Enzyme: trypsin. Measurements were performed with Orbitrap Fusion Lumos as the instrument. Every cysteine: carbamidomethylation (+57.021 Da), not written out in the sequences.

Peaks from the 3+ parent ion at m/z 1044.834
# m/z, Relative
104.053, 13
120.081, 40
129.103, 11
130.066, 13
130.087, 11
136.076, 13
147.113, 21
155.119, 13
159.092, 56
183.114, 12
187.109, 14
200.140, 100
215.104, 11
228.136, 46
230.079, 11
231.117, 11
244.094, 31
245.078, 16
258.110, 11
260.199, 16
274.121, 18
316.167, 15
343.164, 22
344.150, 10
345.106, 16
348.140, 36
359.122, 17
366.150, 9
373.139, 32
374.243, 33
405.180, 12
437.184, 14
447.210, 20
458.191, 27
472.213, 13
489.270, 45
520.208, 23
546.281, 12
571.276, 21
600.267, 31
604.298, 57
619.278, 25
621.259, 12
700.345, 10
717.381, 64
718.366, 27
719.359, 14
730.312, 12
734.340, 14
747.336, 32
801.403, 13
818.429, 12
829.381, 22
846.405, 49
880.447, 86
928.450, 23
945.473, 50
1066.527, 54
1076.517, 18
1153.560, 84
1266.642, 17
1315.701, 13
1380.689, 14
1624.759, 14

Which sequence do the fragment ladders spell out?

The neutral mass is 3131.480 Da for the 3+ precursor at m/z 1044.834.

y ladder, starting at 19.018 for water plus a proton, read from the C-terminus:
y1 147.113: +128.095 = K
y2 260.199: +113.086 = L/I
y3 374.243: +114.044 = N
y4 489.270: +115.027 = D
y5 604.298: +115.028 = D
y6 717.381: +113.083 = L/I
y7 880.447: +163.066 = Y
y8 1066.527: +186.080 = W
y9 1153.560: +87.033 = S
y10 1266.642: +113.082 = L/I
y11 1380.689: +114.047 = N
y13 1624.759: +244.070 = perhaps D + E, or M(+15.99) + P (order unknown)
How far from the last y ion to MH+? 1507.73 = a stretch that the mass alone does not identify

b ions: N-terminus first, starting mass one proton (1.007):
b2 228.136: +227.129 = perhaps A + R, or L/I + N, or Q + V (order unknown)
b3 343.164: +115.028 = D
b5 600.267: +257.103 = perhaps A + W, or C(+57.02) + P, or E + Q (order unknown)
b6 747.336: +147.069 = F
b7 846.405: +99.069 = V
b8 945.473: +99.068 = V
b9 1076.517: +131.044 = M

Given the precursor mass, the b ion at 1076.517 and the y ion at 1624.759 break bonds that are 432.22 apart: a stretch that the mass alone does not identify

What the steps support is <227.129>D<257.103>FVVM<432.22><244.070>NLSWYLDDNLK; they leave the rest open. Read L as L or I.

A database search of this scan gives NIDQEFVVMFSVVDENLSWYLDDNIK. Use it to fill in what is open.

Gap 227.129 -> NI (227.127)
Gap 257.103 -> QE (257.101)
Gap 432.22 -> FSVV (432.237)
Gap 244.070 -> DE (244.070)
Total: 3131.480 Da calculated, 3131.480 Da from the precursor.

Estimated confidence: almost certain
What each peak is:
immonium M 104.053
immonium F 120.081
y1-H2O 129.103
y1-NH3 130.087
immonium Y 136.076
y1 147.113
immonium W 159.092
int(SV) 187.109
a2 200.140
int(VD) 215.104
b2 228.136
int(DN) 230.079
int(VM) 231.117
int(DQ) 244.094
int(DE) 245.078
int(QE) 258.110
y2 260.199
int(SW) 274.121
b3 343.164
int(VDE) 344.150
int(DDN) 345.106
int(MFS-H2O) 348.140
int(DEN) 359.122
int(MFS) 366.150
int(DQE) 373.139
y3 374.243
int(QEF) 405.180
int(SWY) 437.184
int(VDEN) 458.191
y4 489.270
int(DQEF) 520.208
b5 600.267
y5 604.298
y6 717.381
b6-NH3 730.312
b6 747.336
b7-NH3 829.381
b7 846.405
y7 880.447
b8-NH3 928.450
b8 945.473
y8 1066.527
b9 1076.517
y9 1153.560
y10 1266.642
y11 1380.689
y13 1624.759